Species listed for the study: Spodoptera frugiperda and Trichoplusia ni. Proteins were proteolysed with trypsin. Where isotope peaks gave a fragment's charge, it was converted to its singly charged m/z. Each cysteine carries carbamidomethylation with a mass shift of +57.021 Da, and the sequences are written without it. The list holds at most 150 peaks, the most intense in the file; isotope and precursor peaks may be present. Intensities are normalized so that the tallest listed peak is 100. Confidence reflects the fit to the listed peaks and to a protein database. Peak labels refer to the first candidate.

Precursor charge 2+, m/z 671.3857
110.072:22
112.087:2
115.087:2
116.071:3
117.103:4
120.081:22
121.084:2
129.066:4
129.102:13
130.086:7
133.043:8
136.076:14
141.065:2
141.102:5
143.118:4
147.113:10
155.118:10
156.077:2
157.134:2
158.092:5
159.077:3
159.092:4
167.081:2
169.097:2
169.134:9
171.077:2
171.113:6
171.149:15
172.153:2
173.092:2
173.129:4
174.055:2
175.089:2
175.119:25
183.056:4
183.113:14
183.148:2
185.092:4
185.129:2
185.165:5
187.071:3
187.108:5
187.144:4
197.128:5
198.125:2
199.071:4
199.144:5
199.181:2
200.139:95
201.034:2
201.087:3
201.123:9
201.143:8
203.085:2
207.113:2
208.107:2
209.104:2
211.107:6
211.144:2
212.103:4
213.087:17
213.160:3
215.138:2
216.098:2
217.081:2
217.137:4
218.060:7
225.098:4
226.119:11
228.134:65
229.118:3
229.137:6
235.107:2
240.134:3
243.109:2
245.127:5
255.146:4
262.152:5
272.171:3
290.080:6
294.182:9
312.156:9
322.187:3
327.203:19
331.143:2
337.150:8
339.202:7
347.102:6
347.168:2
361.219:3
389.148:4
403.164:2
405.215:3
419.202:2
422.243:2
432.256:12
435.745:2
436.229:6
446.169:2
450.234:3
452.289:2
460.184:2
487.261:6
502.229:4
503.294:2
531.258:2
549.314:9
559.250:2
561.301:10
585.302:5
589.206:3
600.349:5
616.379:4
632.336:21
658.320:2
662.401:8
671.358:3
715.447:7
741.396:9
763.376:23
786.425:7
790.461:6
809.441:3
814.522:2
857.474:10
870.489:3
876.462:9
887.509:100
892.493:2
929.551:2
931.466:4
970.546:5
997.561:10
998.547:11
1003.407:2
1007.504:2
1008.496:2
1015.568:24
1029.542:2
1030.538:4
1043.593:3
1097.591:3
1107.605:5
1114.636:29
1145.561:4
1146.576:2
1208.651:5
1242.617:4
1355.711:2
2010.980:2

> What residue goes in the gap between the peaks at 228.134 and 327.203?
With a residue mass of 99.068, valine (V) matches the gap of 99.069.

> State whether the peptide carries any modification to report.
Modifications to report: none.

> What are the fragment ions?
mz,ion
175.119,y1
322.187,y2
436.229,y3
549.314,y4
662.401,y5
790.461,y6
887.509,y7
1015.568,y8
1114.636,y9
228.134,b2
327.203,b3
158.092,y1-NH3
419.202,y3-NH3
870.489,y7-NH3
435.745,y7-NH3++
998.547,y8-NH3
211.107,b2-NH3
200.139,a2
185.165,internal IV-CO
198.125,internal QP-CO
213.160,internal IV
226.119,internal QP
339.202,internal PQL
452.289,internal PQLL
112.087,immonium R-NH3
120.081,immonium F
121.084,immonium F iso1
229.137,b2 iso1

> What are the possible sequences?
1. NIVQPQLLNFR (high)

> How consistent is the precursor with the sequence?
The m/z calculates to 671.3855, so the error is +0.3 ppm.

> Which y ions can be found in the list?
y1, y2, y3, y4, y5, y6, y7, y8 and y9.

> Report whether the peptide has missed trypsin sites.
No.